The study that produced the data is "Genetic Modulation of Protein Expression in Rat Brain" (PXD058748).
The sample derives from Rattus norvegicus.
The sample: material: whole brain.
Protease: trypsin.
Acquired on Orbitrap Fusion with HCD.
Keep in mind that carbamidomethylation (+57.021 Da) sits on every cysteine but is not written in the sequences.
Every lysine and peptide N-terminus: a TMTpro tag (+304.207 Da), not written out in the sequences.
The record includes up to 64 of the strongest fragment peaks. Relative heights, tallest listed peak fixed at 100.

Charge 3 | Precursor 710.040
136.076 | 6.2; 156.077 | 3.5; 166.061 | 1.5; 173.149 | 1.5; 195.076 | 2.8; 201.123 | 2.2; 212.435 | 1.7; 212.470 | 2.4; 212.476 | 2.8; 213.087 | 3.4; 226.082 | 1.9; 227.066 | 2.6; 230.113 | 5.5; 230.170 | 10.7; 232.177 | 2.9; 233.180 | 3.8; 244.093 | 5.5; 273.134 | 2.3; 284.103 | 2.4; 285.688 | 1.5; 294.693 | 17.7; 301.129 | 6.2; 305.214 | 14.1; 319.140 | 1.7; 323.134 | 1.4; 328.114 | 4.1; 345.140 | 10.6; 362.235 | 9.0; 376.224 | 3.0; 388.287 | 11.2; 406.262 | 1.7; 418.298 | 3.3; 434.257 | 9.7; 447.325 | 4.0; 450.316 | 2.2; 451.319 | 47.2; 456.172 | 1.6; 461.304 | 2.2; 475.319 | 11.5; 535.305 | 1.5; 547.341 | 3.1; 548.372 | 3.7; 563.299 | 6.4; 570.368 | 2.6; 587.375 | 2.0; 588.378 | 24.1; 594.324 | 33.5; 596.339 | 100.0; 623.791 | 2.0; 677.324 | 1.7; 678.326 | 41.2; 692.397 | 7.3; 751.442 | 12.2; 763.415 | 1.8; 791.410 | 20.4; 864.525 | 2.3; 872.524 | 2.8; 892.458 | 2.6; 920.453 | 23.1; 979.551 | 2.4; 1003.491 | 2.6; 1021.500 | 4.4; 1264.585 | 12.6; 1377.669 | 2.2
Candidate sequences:
#1 EEDLETQDIYHK (99%)
PTMs: only the fixed ones
Theoretical neutral mass: 2127.0981 Da
Intensity explained: 53%
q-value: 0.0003
Observed mass: 2127.098 Da
Order taken from the database: none
Assignments:
136.076 | 6.2 [immonium Y]; 156.077 | 3.5 [none]; 166.061 | 1.5 [none]; 173.149 | 1.5 [none]; 195.076 | 2.8 [none]; 201.123 | 2.2 [none]; 212.435 | 1.7 [none]; 212.470 | 2.4 [none]; 212.476 | 2.8 [none]; 213.087 | 3.4 [none]; 226.082 | 1.9 [none]; 227.066 | 2.6 [none]; 230.113 | 5.5 [int TQ]; 230.170 | 10.7 [none]; 232.177 | 2.9 [none]; 233.180 | 3.8 [none]; 244.093 | 5.5 [int QD]; 273.134 | 2.3 [int YH-CO]; 284.103 | 2.4 [none]; 285.688 | 1.5 [none]; 294.693 | 17.7 [y2++]; 301.129 | 6.2 [int YH]; 305.214 | 14.1 [tag ion]; 319.140 | 1.7 [none]; 323.134 | 1.4 [none]; 328.114 | 4.1 [none]; 345.140 | 10.6 [int TQD]; 362.235 | 9.0 [none]; 376.224 | 3.0 [y3++]; 388.287 | 11.2 [none]; 406.262 | 1.7 [a1]; 418.298 | 3.3 [none]; 434.257 | 9.7 [b1]; 447.325 | 4.0 [none]; 450.316 | 2.2 [none]; 451.319 | 47.2 [y1]; 456.172 | 1.6 [none]; 461.304 | 2.2 [none]; 475.319 | 11.5 [none]; 535.305 | 1.5 [a2]; 547.341 | 3.1 [none]; 548.372 | 3.7 [none]; 563.299 | 6.4 [b2]; 570.368 | 2.6 [y2-H2O]; 587.375 | 2.0 [none]; 588.378 | 24.1 [y2]; 594.324 | 33.5 [none]; 596.339 | 100.0 [none]; 623.791 | 2.0 [none]; 677.324 | 1.7 [none]; 678.326 | 41.2 [b3]; 692.397 | 7.3 [none]; 751.442 | 12.2 [y3]; 763.415 | 1.8 [a4]; 791.410 | 20.4 [b4]; 864.525 | 2.3 [y4]; 872.524 | 2.8 [none]; 892.458 | 2.6 [a5]; 920.453 | 23.1 [b5]; 979.551 | 2.4 [y5]; 1003.491 | 2.6 [b6-H2O]; 1021.500 | 4.4 [b6]; 1264.585 | 12.6 [b8]; 1377.669 | 2.2 [b9]